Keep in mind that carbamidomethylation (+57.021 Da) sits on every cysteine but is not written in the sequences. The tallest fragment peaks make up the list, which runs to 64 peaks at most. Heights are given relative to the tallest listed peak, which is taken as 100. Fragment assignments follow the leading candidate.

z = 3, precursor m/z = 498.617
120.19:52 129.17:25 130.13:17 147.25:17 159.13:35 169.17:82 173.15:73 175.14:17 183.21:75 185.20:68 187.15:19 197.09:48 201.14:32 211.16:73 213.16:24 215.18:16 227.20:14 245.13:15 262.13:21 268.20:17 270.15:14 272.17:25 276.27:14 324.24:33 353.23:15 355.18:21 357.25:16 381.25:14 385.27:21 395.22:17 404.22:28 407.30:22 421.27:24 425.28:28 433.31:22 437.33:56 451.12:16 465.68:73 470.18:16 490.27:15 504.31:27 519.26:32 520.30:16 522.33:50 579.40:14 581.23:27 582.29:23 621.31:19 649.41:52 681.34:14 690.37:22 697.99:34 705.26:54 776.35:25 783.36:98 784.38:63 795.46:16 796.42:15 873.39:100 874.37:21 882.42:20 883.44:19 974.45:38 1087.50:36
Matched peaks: 404.22 [y3 +KEK]; 519.26 [y4 +D]; 705.26 [y5 +W]; 353.23 [y5(2+)]; 776.35 [y6 +A]; 873.39 [y7 +P]; 437.33 [y7(2+)]; 974.45 [y8 +T]; 1087.50 [y9 +L]; 649.41 [y11(2+) +PL]; 433.31 [y11(3+)]; 697.99 [y12(2+) +P]; 465.68 [y12(3+)]; 197.09 [b2 +VP]; 407.30 [b4 +PL]; 621.31 [b6 +LT]; 395.22 [b8(2+) +PA]; 169.17 [a2]; 159.13 [W immonium]; 874.37 [y7 isotope]
Top hit: VPPLLTPAWDKEK
Estimated confidence: 0.99
Formula: C71H112N16O19
Calculated monoisotopic mass: 1492.8290 Da
Intensity explained: 39%
Bonds covered: 9 of 12
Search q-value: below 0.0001
Protein: Uncharacterized protein (SPN3US_0119, G5DEL2)
Residues: 166-178
Organism: Salmonella phage

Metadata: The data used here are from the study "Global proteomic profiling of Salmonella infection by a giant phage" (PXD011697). Origin (species): Salmonella phage SPN3US. The sample: material: cells; medium: M9CA medium with glucose. Digested with trypsin. The spectra were recorded on Orbitrap Fusion Lumos. Low-resolution MS/MS; allow 0.5 m/z on fragment masses.